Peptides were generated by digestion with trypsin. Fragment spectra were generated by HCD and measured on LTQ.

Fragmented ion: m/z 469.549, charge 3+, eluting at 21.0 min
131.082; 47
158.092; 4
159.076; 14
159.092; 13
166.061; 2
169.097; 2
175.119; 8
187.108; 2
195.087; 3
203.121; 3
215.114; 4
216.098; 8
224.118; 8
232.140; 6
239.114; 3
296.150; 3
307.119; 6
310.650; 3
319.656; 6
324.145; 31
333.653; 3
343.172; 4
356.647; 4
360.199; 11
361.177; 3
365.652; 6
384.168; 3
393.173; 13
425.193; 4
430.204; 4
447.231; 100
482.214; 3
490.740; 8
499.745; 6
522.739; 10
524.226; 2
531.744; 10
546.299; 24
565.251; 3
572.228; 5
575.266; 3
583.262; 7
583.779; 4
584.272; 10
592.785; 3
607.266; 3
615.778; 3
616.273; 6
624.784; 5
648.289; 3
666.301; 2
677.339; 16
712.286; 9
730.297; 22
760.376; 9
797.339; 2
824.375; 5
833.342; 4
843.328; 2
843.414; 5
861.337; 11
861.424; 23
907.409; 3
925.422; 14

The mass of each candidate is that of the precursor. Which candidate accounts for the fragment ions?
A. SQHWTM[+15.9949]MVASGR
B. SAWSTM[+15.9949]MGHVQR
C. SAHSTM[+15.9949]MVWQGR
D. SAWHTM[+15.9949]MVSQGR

D, that is, SAWHTM[+15.9949]MVSQGR.

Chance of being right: 99%
Peak labels: 175.119 y1, 232.140 y2, 360.199 y3, 447.231 y4, 224.118 y4^2, 546.299 y5, 677.339 y6, 824.375 y7, 925.422 y8, 531.744 y9^2, 624.784 y10^2, 159.076 b2, 482.214 b4, 583.262 b5, 730.297 b6, 365.652 b6^2, 861.337 b7, 524.226 b9^2, 158.092 y1-17, 215.114 y2-17, 343.172 y3-17, 430.204 y4-17, 760.376 y7-64, 861.424 y8-64, 907.409 y8-18, 499.745 y9-64^2, 522.739 y9-18^2, 592.785 y10-64^2, 615.778 y10-18^2, 616.273 y10-17^2, 565.251 b5-18, 666.301 b6-64, 712.286 b6-18, 356.647 b6-18^2, 797.339 b7-64, 843.328 b7-18, 131.082 a2, 833.342 a7, 169.097 VS-18 internal, 187.108 VS internal, 216.098 SQ internal, 239.114 HT internal, 296.150 WH-28 internal, 324.145 WH internal, 425.193 WHT internal, 572.228 WHTM[+15.9949] internal, 159.092 imm. W